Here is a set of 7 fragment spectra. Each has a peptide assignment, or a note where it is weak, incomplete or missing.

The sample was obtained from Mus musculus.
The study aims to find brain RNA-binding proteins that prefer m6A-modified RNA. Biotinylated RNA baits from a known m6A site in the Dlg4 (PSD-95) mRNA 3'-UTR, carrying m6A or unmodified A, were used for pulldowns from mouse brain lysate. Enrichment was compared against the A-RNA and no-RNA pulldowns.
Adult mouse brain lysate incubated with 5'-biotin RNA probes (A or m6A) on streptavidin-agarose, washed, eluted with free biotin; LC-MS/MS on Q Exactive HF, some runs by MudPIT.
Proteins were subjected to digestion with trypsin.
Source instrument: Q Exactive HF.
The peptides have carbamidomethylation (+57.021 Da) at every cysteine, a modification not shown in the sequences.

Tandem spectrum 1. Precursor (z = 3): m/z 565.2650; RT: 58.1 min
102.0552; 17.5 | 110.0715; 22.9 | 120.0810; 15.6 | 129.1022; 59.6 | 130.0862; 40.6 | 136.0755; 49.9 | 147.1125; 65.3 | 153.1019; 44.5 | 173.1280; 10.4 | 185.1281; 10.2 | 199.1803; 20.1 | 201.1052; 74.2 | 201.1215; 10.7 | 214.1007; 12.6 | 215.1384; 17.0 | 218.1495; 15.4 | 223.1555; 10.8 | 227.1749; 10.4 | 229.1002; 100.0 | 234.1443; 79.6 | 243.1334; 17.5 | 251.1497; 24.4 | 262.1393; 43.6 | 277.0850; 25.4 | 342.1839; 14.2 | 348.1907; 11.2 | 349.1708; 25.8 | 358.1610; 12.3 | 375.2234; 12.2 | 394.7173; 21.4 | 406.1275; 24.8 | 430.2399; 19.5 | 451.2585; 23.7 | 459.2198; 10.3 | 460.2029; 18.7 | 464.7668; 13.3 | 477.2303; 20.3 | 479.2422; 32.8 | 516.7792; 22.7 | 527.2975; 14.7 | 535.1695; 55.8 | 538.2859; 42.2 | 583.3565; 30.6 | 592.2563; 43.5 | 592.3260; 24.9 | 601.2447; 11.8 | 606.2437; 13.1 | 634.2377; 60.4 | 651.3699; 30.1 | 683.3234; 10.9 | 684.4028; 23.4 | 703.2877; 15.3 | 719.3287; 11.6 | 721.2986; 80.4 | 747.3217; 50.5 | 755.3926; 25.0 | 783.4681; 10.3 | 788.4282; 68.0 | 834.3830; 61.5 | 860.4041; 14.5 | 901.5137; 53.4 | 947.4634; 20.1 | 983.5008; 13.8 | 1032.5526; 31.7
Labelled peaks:
147.1125  y1 +K
234.1443  y2 +S
349.1708  y3 +N(deam)
477.2303  y4 +Q
592.2563  y5 +D
721.2986  y6 +E
834.3830  y7 +L
947.4634  y8 +L
277.0850  b2 +M(ox)E
406.1275  b3 +E
535.1695  b4 +E
634.2377  b5 +V
747.3217  b6 +L
860.4041  b7 +L
129.1022  y1-H2O
130.0862  y1-NH3
459.2198  y4-H2O
460.2029  y4-NH3
703.2877  y6-H2O
683.3234  b6-CH4SO
606.2437  a5
719.3287  a6
358.1610  internal EEV
102.0552  imm E
Proposed sequence: M(ox)EEEVLLLEDQN(deam)SK - probable
Protein match: Myosin-10 (Myh10, Q61879) | Species: Mus musculus

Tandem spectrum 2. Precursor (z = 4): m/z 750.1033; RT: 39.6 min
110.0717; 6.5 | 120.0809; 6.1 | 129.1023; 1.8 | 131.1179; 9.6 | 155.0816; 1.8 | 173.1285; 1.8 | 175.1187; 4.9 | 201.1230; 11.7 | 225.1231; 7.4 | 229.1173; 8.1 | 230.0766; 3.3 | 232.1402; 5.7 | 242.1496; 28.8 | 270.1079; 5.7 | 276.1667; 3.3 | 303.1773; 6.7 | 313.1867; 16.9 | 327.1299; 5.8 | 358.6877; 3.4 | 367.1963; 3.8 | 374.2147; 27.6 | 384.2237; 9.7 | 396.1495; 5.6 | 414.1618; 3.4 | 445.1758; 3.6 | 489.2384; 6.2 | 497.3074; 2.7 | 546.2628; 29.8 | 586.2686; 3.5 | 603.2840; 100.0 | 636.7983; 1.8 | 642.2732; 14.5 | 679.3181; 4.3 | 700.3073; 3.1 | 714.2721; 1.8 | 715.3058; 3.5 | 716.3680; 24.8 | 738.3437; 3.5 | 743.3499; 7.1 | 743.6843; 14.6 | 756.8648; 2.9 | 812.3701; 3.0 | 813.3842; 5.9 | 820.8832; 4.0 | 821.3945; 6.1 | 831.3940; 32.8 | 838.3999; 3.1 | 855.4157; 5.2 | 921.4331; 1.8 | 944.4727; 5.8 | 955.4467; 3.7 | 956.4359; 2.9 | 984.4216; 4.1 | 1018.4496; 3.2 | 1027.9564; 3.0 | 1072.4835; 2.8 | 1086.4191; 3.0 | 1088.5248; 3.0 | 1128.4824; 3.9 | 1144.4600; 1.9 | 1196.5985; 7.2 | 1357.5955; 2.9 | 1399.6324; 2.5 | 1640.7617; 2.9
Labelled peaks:
175.1187  y1 +R
232.1402  y2 +G
303.1773  y3 +A
374.2147  y4 +A
489.2384  y5 +D
546.2628  y6 +G
603.2840  y7 +G
716.3680  y8 +L
358.6877  y8^2
831.3940  y9 +D
944.4727  y10 +L
1088.5248  y12 +GS
679.3181  y15^2 +PGN(deam)
242.1496  b2 +LQ
313.1867  b3 +A
384.2237  b4 +A
497.3074  b5 +L
855.4157  b8 +DNE
1196.5985  b12
1640.7617  b16
820.8832  b16^2
955.4467  b19^2 +PGN(deam)
813.3842  y9-H2O
1027.9564  y22-NH3^2
225.1231  b2-NH3
367.1963  b4-NH3
838.3999  b8-NH3
812.3701  b16-NH3^2
1018.4496  b21-H2O^2
155.0816  internal PG
173.1285  internal SL-CO
201.1230  internal SL
229.1173  internal LD
230.0766  internal DN
270.1079  internal PGN(deam)
327.1299  internal PGN(deam)G
414.1618  internal PGN(deam)GS
445.1758  internal PAM(ox)E
Proposed sequence: LQAALDNEAGGRPAM(ox)EPGN(deam)GSLDLGGDAAGR - probable
Protein match: Heterogeneous nuclear ribonucleoprotein U (Hnrnpu, Q8VEK3) | Species: Mus musculus

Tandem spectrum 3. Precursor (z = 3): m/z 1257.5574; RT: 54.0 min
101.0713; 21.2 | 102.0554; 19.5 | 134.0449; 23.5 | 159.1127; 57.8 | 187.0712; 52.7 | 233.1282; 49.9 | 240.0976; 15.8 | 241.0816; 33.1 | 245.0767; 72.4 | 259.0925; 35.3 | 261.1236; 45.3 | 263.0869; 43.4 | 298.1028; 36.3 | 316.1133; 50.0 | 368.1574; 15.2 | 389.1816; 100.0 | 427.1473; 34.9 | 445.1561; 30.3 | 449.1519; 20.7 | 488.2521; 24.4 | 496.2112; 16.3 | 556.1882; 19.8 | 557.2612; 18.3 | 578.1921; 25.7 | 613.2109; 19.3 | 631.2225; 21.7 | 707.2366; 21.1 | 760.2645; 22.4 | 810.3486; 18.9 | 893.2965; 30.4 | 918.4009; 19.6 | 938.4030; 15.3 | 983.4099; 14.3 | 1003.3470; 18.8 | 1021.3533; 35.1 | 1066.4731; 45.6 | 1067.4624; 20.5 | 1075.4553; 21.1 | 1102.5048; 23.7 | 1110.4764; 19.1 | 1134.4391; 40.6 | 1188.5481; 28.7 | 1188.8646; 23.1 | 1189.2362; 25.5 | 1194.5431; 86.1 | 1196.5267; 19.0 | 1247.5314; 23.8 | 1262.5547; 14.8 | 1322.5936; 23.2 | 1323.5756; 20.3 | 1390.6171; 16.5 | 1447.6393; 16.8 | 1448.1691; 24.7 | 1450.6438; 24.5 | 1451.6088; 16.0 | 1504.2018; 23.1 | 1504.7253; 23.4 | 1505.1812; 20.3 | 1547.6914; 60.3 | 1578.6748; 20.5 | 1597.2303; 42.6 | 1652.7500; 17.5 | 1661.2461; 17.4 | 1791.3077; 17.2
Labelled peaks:
134.0449  y1 +D
263.0869  y2 +E
449.1519  y4 +GE
578.1921  y5 +E
707.2366  y6 +E
893.2965  y8 +GE
1021.3533  y9 +Q
1134.4391  y10 +L
1247.5314  y11 +L
810.3486  b7
938.4030  b8 +Q
1066.4731  b9 +Q
1194.5431  b10 +Q
1322.5936  b11 +Q
1450.6438  b12 +Q
983.4099  b16^2
1262.5547  b22^2
1597.2303  b28^2
245.0767  y2-H2O
1003.3470  y9-H2O
1661.2461  y29-H2O^2
1075.4553  b18-H2O^2
1652.7500  b29-H2O^2
298.1028  internal GEE-H2O
316.1133  internal GEE
445.1561  internal GEEE
101.0713  imm Q
102.0554  imm E
Proposed sequence: AACEQLHQQQQQQQ(deam)EETTAATLLLQGEEEGEED - outside chance; else AACEQLHQQQQQQ(deam)QEETTAATLLLQGEEEGEED - outside chance; else AACEQLHQQQQQQQEETTAATLLLQGEEEGEED at M+1 - outside chance; else AACEQLHQQQQ(deam)QQQEETTAATLLLQGEEEGEED - outside chance

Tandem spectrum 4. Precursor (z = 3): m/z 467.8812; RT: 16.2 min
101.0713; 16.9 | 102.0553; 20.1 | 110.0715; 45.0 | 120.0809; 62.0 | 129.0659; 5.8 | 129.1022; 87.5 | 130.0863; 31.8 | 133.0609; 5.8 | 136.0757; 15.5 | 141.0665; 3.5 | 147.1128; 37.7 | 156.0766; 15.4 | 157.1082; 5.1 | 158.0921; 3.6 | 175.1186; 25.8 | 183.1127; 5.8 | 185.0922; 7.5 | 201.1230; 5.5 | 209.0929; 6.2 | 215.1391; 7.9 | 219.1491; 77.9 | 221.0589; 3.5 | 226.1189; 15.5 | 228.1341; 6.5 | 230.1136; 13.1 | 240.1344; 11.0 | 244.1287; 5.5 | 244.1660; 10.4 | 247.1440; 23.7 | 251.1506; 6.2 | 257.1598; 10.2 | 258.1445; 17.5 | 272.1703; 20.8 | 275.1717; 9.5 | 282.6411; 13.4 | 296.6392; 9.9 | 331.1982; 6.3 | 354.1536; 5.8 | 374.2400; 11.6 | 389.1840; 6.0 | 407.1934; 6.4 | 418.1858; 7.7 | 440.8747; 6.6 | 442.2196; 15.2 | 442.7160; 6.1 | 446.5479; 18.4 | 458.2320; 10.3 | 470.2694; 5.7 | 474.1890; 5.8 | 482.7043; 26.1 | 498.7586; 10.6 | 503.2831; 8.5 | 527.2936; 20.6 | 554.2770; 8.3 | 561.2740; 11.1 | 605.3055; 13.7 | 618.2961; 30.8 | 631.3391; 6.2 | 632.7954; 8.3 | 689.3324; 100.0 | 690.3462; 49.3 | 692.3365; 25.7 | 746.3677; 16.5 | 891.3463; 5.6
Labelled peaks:
147.1128  y1 +K
275.1717  y2 +Q
374.2400  y3 +V
503.2831  y4 +E
631.3391  y5 +Q
746.3677  y6 +N(deam)
442.2196  y7^2 +H
498.7586  y8^2 +L
129.1022  y1-H2O
130.0863  y1-NH3
257.1598  y2-H2O
258.1445  y2-NH3
554.2770  y9-H2O^2
446.5479  p-CH4SO^3
101.0713  imm Q
102.0553  imm E
110.0715  imm H
Proposed sequence: M(ox)EELHN(deam)QEVQK - probable
Protein match: Non-POU domain-containing octamer-binding protein (Nono, Q99K48) | Species: Mus musculus

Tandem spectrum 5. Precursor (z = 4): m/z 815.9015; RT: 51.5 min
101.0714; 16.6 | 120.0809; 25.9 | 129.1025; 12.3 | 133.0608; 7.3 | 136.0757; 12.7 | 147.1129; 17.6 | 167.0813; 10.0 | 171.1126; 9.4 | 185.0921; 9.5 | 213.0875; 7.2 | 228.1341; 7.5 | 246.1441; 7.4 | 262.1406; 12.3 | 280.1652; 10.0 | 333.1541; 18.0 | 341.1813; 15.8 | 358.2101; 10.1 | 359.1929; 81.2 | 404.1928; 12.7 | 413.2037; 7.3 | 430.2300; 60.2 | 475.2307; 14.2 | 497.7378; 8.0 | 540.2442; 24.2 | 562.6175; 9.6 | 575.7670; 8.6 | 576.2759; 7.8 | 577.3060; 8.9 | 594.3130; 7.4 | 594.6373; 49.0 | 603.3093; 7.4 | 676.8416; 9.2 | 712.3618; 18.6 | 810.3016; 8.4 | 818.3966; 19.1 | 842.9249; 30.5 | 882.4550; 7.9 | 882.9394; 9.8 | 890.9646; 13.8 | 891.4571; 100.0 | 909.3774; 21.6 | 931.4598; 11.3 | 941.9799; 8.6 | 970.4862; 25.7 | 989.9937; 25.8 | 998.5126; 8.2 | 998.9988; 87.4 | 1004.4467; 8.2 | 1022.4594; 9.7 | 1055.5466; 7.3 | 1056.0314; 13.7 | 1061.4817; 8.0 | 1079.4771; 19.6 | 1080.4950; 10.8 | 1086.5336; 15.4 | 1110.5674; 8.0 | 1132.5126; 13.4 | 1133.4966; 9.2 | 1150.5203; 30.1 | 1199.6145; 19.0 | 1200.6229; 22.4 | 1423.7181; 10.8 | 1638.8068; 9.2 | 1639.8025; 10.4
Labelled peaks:
147.1129  y1 +K
262.1406  y2 +N(deam)
359.1929  y3 +P
430.2300  y4 +A
577.3060  y5 +F
931.4598  y9
842.9249  y16^2
891.4571  y17^2 +P
594.6373  y17^3
941.9799  y18^2 +T
970.4862  y19^2 +G
998.9988  y20^2 +G
1055.5466  y21^2 +I
129.1025  y1-H2O
341.1813  y3-H2O
413.2037  y4-NH3
676.8416  y13-NH3^2
882.4550  y17-H2O^2
882.9394  y17-NH3^2
989.9937  y20-H2O^2
1110.5674  y23-H2O^2
1133.4966  b12-H2O
171.1126  internal GI
185.0921  internal PN(deam)-CO
213.0875  internal PN(deam)
228.1341  internal GIG
333.1541  internal AFN
120.0809  imm F
Proposed sequence: FGEAATM(ox)EGIGAIGGTPPAFNRPAPGAEFAPN(deam)K - probable
Protein match: Non-POU domain-containing octamer-binding protein (Nono, Q3TMM5) | Species: Mus musculus

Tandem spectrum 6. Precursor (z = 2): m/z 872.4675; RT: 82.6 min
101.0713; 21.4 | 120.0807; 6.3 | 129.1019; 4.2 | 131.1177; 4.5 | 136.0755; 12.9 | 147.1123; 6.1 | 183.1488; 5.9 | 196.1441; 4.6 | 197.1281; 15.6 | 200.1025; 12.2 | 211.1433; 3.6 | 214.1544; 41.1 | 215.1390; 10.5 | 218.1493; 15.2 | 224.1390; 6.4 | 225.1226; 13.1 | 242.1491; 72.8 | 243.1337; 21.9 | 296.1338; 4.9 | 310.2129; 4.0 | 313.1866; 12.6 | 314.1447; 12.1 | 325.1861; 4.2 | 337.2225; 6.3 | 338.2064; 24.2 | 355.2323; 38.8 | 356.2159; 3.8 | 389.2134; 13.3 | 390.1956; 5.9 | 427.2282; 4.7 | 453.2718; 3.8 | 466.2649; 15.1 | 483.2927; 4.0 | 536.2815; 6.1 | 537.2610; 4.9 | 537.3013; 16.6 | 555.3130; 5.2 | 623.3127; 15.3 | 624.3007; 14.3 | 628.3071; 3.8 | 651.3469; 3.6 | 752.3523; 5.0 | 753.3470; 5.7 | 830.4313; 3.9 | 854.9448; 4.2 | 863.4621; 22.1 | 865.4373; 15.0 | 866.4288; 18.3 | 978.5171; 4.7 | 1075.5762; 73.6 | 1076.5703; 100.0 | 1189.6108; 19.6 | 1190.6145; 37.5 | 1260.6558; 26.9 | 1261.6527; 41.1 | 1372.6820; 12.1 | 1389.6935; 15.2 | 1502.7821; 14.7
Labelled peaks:
147.1123  y1 +K
218.1493  y2 +A
389.2134  y4 +GN
536.2815  y5 +F
623.3127  y6 +S
752.3523  y7 +E
865.4373  y8 +L
978.5171  y9 +I
1075.5762  y10 +P
1389.6935  y13 +QAN(deam)
1502.7821  y14 +L
242.1491  b2 +QL
355.2323  b3 +L
483.2927  b4 +Q
129.1019  y1-H2O
1372.6820  y13-NH3
224.1390  b2-H2O
225.1226  b2-NH3
337.2225  b3-H2O
338.2064  b3-NH3
466.2649  b4-NH3
537.3013  b5-NH3
651.3469  b6-H2O
101.0713  a1
214.1544  a2
863.4621  p-H2O^2
183.1488  internal PI-CO
200.1025  internal QA
211.1433  internal PI
215.1390  internal LE-CO
243.1337  internal LE
313.1866  internal LQA
356.2159  internal ILE
453.2718  internal PILE
120.0807  imm F
Proposed sequence: QLLQAN(deam)PILESFGNAK - uncertain; else QLLQ(deam)ANPILESFGNAK - outside chance

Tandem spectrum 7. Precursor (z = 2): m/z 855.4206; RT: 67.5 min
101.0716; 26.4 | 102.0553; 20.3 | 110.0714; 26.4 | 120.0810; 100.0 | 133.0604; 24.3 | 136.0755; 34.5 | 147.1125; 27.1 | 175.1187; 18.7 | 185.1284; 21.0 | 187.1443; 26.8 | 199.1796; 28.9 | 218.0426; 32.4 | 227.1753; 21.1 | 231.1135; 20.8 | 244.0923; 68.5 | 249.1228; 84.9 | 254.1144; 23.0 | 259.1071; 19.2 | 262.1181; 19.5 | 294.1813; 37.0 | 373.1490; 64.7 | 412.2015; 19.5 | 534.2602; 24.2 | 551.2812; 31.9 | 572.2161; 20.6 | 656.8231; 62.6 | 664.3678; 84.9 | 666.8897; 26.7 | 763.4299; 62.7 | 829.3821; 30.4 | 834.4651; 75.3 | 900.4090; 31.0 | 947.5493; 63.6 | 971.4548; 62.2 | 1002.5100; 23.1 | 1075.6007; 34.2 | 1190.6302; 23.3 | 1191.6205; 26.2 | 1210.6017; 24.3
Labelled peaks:
147.1125  y1 +K
294.1813  y2 +F
551.2812  y4 +QQ(deam)
664.3678  y5 +L
763.4299  y6 +V
834.4651  y7 +A
947.5493  y8 +L
1075.6007  y10 +GA
1190.6302  y11 +D
534.2602  y4-NH3
259.1071  b2-H2O
373.1490  b3-H2O
102.0553  a1
249.1228  a2
185.1284  internal AL
244.0923  internal NE
262.1181  internal FN
101.0716  imm Q
120.0810  imm F
Proposed sequence: EFNEDGALAVLQQ(deam)FK - probable; else EFNEDGALAVLQ(deam)QFK - outside chance
Protein match: Heterogeneous nuclear ribonucleoprotein Q (Syncrip, Q7TMK9) | Species: Mus musculus